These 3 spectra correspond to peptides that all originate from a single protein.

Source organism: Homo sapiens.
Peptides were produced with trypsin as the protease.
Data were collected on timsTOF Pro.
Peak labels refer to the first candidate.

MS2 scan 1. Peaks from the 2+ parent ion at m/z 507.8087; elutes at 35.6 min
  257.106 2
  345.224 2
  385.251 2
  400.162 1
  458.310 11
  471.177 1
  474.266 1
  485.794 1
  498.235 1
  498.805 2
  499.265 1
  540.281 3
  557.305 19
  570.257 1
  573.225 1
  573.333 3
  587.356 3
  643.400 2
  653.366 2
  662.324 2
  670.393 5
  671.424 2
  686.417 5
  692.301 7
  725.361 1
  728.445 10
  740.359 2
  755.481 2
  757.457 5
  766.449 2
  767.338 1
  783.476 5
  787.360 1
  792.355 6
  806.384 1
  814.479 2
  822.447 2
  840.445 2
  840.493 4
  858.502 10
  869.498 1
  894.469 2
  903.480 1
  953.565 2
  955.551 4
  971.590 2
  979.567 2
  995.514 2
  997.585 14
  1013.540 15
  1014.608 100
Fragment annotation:
* 345.224 = y3 +IGR
* 458.310 = y4 +L
* 573.333 = y5 +D
* 686.417 = y6 +I
* 757.457 = y7 +A
* 858.502 = y8 +T
* 557.305 = b5
* 670.393 = b6 +L
* 783.476 = b7 +I
* 840.493 = b8 +G
* 540.281 = b5-NH3
* 653.366 = b6-NH3
* 766.449 = b7-NH3
* 755.481 = a7
* 498.805 = precursor-H2O++
* 1014.608 = precursor
Proposed peptides:
1. RTAIDLIGR | 0.99

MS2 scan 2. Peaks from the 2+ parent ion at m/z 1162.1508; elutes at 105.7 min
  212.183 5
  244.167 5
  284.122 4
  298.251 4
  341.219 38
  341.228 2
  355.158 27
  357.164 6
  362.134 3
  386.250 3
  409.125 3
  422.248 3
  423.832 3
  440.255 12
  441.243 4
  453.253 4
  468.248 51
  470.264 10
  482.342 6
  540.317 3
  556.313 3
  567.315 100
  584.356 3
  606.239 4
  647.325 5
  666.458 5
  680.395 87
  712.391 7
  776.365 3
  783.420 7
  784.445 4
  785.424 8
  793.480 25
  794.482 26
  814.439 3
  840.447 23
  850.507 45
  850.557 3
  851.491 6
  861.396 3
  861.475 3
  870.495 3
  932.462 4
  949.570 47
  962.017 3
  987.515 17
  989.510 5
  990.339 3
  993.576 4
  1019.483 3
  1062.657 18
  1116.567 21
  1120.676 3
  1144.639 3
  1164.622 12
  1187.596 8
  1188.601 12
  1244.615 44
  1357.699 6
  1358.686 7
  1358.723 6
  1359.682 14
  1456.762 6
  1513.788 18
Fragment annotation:
* 244.167 = y2 +PK
* 341.219 = y3 +P
* 470.264 = y4 +E
* 712.391 = y6 +EI
* 783.420 = y7 +A
* 840.447 = y8 +G
* 987.515 = y9 +F
* 1116.567 = y10 +E
* 1187.596 = y11 +A
* 1244.615 = y12 +G
* 1357.699 = y13 +I
* 1456.762 = y14 +V
* 1513.788 = y15 +G
* 870.495 = y17++ +LL
* 861.475 = y17-H2O++
* 284.122 = b3-NH3
* 355.158 = b4-NH3
* 468.248 = b5-NH3
* 567.315 = b6-NH3
* 680.395 = b7-NH3
* 793.480 = b8-NH3
* 850.507 = b9-NH3
* 949.570 = b10-NH3
* 1062.657 = b11-NH3
Proposed peptides:
1. QATAIVLLGVIGAEFGAEIEPPK | 0.99

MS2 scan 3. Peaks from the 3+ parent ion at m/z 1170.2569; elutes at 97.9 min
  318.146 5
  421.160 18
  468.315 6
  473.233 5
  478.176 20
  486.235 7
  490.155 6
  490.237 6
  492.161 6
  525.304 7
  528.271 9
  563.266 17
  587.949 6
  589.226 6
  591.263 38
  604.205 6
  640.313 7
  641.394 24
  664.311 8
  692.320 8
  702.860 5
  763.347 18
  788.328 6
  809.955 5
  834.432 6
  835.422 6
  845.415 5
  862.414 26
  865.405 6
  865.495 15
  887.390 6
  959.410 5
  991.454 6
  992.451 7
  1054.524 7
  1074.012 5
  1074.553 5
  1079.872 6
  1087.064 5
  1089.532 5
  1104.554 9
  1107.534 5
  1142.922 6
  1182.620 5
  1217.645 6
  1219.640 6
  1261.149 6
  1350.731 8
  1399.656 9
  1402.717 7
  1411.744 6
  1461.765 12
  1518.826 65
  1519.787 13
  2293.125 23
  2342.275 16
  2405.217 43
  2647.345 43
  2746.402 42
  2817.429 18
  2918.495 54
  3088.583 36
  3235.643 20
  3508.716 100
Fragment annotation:
* 641.394 = y6
* 865.495 = y8 +SH
* 1350.731 = y13
* 1518.826 = y15 +PA
* 1089.532 = y21++
* 2405.217 = y23 +LN
* 2647.345 = y25 +EI
* 2746.402 = y26 +V
* 2817.429 = y27 +A
* 2918.495 = y28 +T
* 3088.583 = y30 +GI
* 3235.643 = y31 +M(ox)
* 421.160 = b3 +C(pam)VM(ox)
* 478.176 = b4 +G
* 591.263 = b5 +I
* 692.320 = b6 +T
* 763.347 = b7 +A
* 862.414 = b8 +V
* 991.454 = b9 +E
* 1104.554 = b10 +I
* 1217.645 = b11 +L
* 1402.717 = b13 +NA
* 563.266 = a5
* 664.311 = a6
* 318.146 = internal M(ox)GI
Proposed peptides:
1. C(pam)VM(ox)GITAVEILNAC(pam)DEAVPAAVDSLSHPAVNLK | 0.99

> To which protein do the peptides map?
WD repeat-containing protein 7 (WDR7, Q9Y4E6).

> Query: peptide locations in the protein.
CVMGITAVEILNACDEAVPAAVDSLSHPAVNLK (597-629), QATAIVLLGVIGAEFGAEIEPPK (1123-1145), RTAIDLIGR (1199-1207).

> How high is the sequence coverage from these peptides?
Of 1490 residues, they cover 65 (4%).